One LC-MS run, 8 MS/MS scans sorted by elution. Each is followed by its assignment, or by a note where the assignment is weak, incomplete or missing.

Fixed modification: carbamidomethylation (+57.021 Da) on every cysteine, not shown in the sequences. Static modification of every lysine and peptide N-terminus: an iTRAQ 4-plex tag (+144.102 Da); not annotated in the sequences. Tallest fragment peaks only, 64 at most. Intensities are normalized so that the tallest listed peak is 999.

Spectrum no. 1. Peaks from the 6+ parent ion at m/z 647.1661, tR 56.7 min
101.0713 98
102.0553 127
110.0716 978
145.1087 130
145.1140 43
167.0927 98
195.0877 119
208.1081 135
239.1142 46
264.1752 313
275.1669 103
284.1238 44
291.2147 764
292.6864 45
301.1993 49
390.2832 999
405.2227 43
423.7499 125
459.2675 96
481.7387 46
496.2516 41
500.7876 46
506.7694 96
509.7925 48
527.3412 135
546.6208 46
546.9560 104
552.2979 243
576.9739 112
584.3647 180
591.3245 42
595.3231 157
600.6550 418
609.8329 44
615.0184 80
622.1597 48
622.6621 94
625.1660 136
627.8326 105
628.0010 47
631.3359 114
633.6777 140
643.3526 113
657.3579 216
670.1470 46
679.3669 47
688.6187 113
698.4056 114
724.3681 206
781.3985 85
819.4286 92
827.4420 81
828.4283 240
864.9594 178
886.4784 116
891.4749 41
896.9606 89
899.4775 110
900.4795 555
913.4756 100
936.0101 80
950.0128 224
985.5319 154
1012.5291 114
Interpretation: TAAKGEATAERPGEAAVASS(+79.97)PSKANGQENGHVK with an M+1 precursor [0.40]; alternatively TAAKGEATAERPGEAAVAS(+79.97)SPSKAN(+0.98)GQENGHVK [0.25]; alternatively TAAKGEATAERPGEAAVASSPS(+79.97)KANGQENGHVK with an M+1 precursor [0.10]; alternatively TAAKGEATAERPGEAAVAS(+79.97)SPSKANGQENGHVK with an M+1 precursor [0.10]
Species: Mus musculus
Interpreted peaks (top candidate): [(101.07, "immonium Q"), (102.06, "immonium E"), (110.07, "immonium H"), (145.11, "intact tag"), (167.09, "int. GH-CO"), (195.09, "int. GH"), (264.18, "y3^2"), (284.12, "int. PGE"), (291.21, "y1"), (292.69, "y4^2"), (390.28, "y2"), (405.22, "y6-H2O^2"), (423.75, "b6^2"), (459.27, "b7^2"), (500.79, "b8-H2O^2"), (506.77, "y8^2"), (509.79, "b8^2"), (527.34, "y3"), (576.97, "b15^3"), (584.36, "y4"), (600.66, "b16^3"), (609.83, "b10^2"), (633.68, "b17^3"), (657.36, "b18^3"), (679.37, "b11-NH3^2"), (698.41, "y5"), (827.44, "y6"), (864.96, "b15^2"), (891.47, "b16-H2O^2"), (900.48, "b16^2"), (950.01, "b17^2"), (985.53, "b18^2"), (1012.53, "y8")]

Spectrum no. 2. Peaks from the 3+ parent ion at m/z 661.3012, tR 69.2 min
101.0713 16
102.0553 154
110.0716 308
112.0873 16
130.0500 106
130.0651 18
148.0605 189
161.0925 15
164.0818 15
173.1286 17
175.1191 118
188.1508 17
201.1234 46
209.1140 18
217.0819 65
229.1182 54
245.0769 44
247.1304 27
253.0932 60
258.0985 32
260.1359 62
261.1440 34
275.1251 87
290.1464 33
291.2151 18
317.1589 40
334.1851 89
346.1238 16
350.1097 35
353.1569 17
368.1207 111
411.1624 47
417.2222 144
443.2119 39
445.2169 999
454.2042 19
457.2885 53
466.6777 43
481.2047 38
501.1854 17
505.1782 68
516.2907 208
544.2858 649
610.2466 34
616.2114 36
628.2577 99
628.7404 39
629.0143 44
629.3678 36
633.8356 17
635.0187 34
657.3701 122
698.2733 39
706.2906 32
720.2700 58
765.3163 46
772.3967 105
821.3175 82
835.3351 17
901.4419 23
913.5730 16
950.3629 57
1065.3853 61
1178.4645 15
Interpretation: DGQVIN(+0.98)ETSQHHDDLE [0.98]
Chemical formula: C78[13C]3H124N23[15N]O34
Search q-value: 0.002
Species: Mus musculus
Interpreted peaks: [(101.07, "immonium Q"), (102.06, "immonium E"), (110.07, "immonium H"), (130.05, "y1-H2O"), (148.06, "y1"), (201.12, "int. IN(+0.98)-CO"), (217.08, "int. N(+0.98)E-CO"), (229.12, "int. IN(+0.98)"), (245.08, "int. N(+0.98)E"), (247.13, "int. HH-CO"), (253.09, "int. HD"), (260.14, "b1"), (261.14, "y2"), (275.13, "int. HH"), (317.16, "b2"), (346.12, "int. N(+0.98)ET"), (353.16, "int. SQH"), (368.12, "int. HDD"), (417.22, "a3"), (445.22, "b3"), (454.20, "int. TSQH"), (481.20, "int. HDDL"), (505.18, "int. HHDD"), (516.29, "a4"), (544.29, "b4"), (610.25, "y5-H2O"), (628.26, "y5"), (657.37, "b5"), (765.32, "y6"), (772.40, "b6"), (901.44, "b7")]

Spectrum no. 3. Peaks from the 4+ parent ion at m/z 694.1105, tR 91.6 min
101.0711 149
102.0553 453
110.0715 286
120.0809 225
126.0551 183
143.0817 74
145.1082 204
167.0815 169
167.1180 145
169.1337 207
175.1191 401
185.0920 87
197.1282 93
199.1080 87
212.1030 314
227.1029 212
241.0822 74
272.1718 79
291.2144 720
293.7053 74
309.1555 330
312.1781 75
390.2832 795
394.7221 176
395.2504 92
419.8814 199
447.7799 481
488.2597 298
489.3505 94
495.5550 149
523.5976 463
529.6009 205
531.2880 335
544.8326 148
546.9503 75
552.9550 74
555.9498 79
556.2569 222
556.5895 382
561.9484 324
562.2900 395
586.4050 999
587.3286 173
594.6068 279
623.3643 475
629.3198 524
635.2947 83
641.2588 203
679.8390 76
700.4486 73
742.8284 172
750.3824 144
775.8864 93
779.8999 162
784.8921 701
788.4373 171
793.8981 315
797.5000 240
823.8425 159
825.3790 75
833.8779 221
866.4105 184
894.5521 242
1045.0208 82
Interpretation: TGIRTDS(+79.97)REDEISPPPPNPVVK with an M+1 precursor [0.95]
Chemical formula: C111[13C]6H195N32[15N]2O41P
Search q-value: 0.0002
Species: Mus musculus
Interpreted peaks: [(102.06, "immonium E"), (145.11, "intact tag"), (291.21, "y1"), (293.71, "y4^2"), (309.16, "int. PPN"), (390.28, "y2"), (394.72, "b6^2"), (447.78, "y7^2"), (489.35, "y3"), (495.56, "b11^3"), (544.83, "y9^2"), (586.41, "y4"), (594.61, "b14^3"), (629.32, "b10-H3PO4^2"), (700.45, "y5"), (742.83, "b11^2"), (750.38, "b12-H3PO4^2"), (788.44, "b6"), (793.90, "b13-H3PO4^2"), (797.50, "y6"), (833.88, "b13-H2O^2"), (894.55, "y7"), (1045.02, "b18-H3PO4^2")]

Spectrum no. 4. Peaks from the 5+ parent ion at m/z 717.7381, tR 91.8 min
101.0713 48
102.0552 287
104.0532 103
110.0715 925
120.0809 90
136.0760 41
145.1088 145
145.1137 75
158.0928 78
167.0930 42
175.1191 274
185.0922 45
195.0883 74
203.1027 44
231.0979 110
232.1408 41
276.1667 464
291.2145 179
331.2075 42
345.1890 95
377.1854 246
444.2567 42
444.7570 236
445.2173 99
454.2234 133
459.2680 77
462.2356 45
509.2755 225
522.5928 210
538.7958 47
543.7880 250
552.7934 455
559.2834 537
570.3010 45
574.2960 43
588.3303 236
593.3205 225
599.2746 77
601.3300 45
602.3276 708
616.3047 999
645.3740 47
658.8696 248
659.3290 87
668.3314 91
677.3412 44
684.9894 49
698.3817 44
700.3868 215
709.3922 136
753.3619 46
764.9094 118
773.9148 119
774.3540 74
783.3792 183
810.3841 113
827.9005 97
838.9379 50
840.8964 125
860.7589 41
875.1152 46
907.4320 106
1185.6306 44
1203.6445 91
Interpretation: AEVGKDESVITEEMN(+0.98)GKEMS(+79.97)PGHGPGETR [0.90]
Chemical formula: C137[13C]9H239N39[15N]3O56PS2
Species: Mus musculus
Interpreted peaks: [(102.06, "immonium E"), (104.05, "immonium M"), (110.07, "immonium H"), (145.11, "intact tag"), (158.09, "y1-NH3"), (167.09, "int. GH-CO"), (175.12, "y1"), (195.09, "int. GH"), (203.10, "int. TE-CO"), (231.10, "int. TE"), (276.17, "y2"), (345.19, "b2"), (377.19, "y7^2"), (444.26, "b3"), (444.76, "b6^2"), (445.22, "y9-H2O^2"), (454.22, "y9^2"), (459.27, "int. GKE"), (462.24, "y4"), (509.28, "b7^2"), (543.79, "b8-H2O^2"), (552.79, "b8^2"), (559.28, "y5"), (574.30, "int. GKDE"), (593.32, "b9-H2O^2"), (599.27, "y6-NH3"), (602.33, "b9^2"), (616.30, "y6"), (658.87, "b10^2"), (700.39, "b11-H2O^2"), (709.39, "b11^2"), (753.36, "y7"), (764.91, "b12-H2O^2"), (773.91, "b12^2"), (783.38, "y14-H3PO4^2"), (810.38, "y8"), (840.90, "y15-H3PO4^2"), (907.43, "y9"), (1185.63, "b9-H2O"), (1203.64, "b9")]

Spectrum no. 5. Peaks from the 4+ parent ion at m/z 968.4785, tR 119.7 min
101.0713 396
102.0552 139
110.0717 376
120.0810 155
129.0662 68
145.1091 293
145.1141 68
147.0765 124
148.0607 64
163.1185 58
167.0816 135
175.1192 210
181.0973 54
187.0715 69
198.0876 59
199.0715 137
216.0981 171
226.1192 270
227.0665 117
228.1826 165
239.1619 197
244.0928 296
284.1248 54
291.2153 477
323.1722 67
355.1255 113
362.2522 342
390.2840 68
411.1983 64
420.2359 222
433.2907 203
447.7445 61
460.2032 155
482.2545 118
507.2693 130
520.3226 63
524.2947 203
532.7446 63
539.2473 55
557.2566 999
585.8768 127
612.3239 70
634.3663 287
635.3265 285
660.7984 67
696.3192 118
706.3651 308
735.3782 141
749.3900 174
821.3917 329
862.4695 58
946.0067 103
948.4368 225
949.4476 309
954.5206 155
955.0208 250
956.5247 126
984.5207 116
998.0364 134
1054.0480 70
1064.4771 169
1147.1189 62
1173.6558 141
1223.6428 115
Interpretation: FQSQADQDQQASGLQSPPSRDLS(+79.97)PTLLDNSAAK with an M+2 precursor [0.75]; alternatively FQSQADQDQQASGLQSPPS(+79.97)RDLSPTLLDNSAAK with an M+2 precursor [0.15]; alternatively FQSQADQDQQASGLQS(+79.97)PPSRDLSPTLLDNSAAK with an M+2 precursor [0.10]
Localization is not certain.
Species: Mus musculus
Interpreted peaks (top candidate): [(101.07, "immonium Q"), (120.08, "immonium F"), (145.11, "intact tag"), (198.09, "int. ASG-H2O"), (216.10, "int. ASG"), (291.22, "y1"), (362.25, "y2"), (420.24, "b2"), (433.29, "y3"), (507.27, "b3"), (520.32, "y4"), (634.37, "y5"), (635.33, "b4"), (706.37, "b5"), (749.39, "y6"), (821.39, "b6"), (862.47, "y7"), (949.45, "b7"), (954.52, "y17-H3PO4^2"), (955.02, "y17-H3PO4^2 M+1"), (998.04, "y18-H3PO4^2"), (1064.48, "b8"), (1147.12, "y21-H3PO4^2"), (1173.66, "y10")]

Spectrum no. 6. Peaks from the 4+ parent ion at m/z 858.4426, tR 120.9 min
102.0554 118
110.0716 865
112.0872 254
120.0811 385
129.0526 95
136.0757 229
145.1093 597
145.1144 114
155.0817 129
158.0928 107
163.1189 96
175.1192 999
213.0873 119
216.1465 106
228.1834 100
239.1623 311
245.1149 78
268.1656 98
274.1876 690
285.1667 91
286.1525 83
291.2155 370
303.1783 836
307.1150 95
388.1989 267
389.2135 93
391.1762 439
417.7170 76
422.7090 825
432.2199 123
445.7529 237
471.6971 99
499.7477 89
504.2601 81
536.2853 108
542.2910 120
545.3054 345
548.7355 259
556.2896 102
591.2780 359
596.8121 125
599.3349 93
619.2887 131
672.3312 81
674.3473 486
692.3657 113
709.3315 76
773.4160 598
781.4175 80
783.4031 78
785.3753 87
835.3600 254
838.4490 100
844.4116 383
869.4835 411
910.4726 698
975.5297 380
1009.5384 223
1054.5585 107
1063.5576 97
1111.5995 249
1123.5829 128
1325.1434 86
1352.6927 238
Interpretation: MDIDRS(+79.97)PGLLGTPDLKTQNVHVEIEQR with an M+1 precursor [0.99]
Chemical formula: C138[13C]6H242N41[15N]2O49PS
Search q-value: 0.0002
Interpreted peaks: [(102.06, "immonium E"), (110.07, "immonium H"), (112.09, "immonium R-NH3"), (145.11, "intact tag"), (155.08, "int. PG"), (158.09, "y1-NH3"), (175.12, "y1"), (213.09, "int. PD"), (268.17, "int. PGL"), (285.17, "y2-H2O"), (286.15, "y2-NH3"), (303.18, "y2"), (388.20, "b5^2"), (391.18, "b2"), (422.71, "b6-H3PO4^2"), (432.22, "y3"), (471.70, "b6^2"), (499.75, "b8-H3PO4^2"), (504.26, "b3"), (545.31, "y4"), (548.74, "b8^2"), (556.29, "b9-H3PO4^2"), (619.29, "b4"), (674.35, "y5"), (773.42, "y6"), (844.41, "b6-H3PO4"), (869.48, "y13^2"), (910.47, "y7"), (975.53, "y15^2"), (1009.54, "y8"), (1054.56, "y17^2"), (1123.58, "y9"), (1352.69, "y11")]

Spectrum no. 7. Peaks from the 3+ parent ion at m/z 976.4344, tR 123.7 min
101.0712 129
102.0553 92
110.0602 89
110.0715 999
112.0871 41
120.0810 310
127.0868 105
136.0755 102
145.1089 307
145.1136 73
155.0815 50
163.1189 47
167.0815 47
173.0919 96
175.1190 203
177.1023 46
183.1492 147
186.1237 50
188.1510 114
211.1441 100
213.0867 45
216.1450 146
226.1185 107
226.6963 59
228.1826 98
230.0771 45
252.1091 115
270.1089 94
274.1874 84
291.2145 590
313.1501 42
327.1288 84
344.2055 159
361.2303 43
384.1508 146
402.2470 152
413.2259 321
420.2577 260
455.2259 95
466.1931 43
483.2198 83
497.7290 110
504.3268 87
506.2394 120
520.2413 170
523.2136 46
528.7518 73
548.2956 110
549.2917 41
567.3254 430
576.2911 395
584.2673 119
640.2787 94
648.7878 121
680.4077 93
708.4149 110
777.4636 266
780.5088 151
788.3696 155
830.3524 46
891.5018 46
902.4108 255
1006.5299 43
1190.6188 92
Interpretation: AQS(+79.97)YPDNHQEFTDYDNPIFEK with an M+1 precursor [0.99]
Chemical formula: C122[13C]6H181N30[15N]2O45P
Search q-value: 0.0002
Species: Mus musculus
Interpreted peaks: [(101.07, "immonium Q"), (102.06, "immonium E"), (110.07, "immonium H"), (120.08, "immonium F"), (136.08, "immonium Y"), (145.11, "intact tag"), (183.15, "int. PI-CO"), (188.15, "a1"), (211.14, "int. PI"), (213.09, "int. PD"), (216.15, "b1"), (230.08, "int. DN"), (252.11, "int. NH"), (274.19, "y1-NH3"), (291.21, "y1"), (327.13, "int. PDN"), (344.21, "b2"), (402.25, "y2-H2O"), (413.23, "b3-H3PO4"), (420.26, "y2"), (520.24, "b8-H3PO4^2"), (567.33, "y3"), (576.29, "b4-H3PO4"), (584.27, "b9-H3PO4^2"), (648.79, "b10-H3PO4^2"), (680.41, "y4"), (777.46, "y5"), (788.37, "b6-H3PO4"), (830.35, "b13-H3PO4^2"), (891.50, "y6"), (902.41, "b7-H3PO4"), (1006.53, "y7")]

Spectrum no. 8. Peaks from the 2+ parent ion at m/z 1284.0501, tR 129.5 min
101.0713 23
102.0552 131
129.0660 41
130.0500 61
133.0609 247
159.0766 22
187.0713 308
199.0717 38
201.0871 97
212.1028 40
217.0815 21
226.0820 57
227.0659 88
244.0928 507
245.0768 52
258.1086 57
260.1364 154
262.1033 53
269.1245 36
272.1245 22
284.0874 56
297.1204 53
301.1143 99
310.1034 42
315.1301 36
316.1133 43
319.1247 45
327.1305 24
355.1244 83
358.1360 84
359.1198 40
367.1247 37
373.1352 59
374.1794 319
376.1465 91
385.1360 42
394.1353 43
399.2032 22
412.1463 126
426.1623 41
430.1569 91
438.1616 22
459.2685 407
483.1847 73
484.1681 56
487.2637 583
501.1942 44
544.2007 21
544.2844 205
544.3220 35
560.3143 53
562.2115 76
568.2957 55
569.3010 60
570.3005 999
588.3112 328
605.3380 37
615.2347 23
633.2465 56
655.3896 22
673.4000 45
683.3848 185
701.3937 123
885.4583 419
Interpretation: no reliable match

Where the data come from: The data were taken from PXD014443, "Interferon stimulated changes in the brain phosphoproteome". The specimen is from Mus musculus. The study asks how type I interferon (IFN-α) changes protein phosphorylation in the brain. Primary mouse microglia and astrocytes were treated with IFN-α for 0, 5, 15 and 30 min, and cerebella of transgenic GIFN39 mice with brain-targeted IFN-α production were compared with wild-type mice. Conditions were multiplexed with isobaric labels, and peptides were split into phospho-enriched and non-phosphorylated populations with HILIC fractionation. Urea/thiourea lysis, reduction/alkylation, trypsin digestion, 4-plex iTRAQ labelling, phosphopeptide enrichment into single, multi and non-phosphorylated pools, offline HILIC fractionation (10 fractions), DDA on Q Exactive Plus. Experimental condition: material: primary astrocytes; extract: singly phosphorylated peptides; fraction: 2. The proteins were cleaved with trypsin.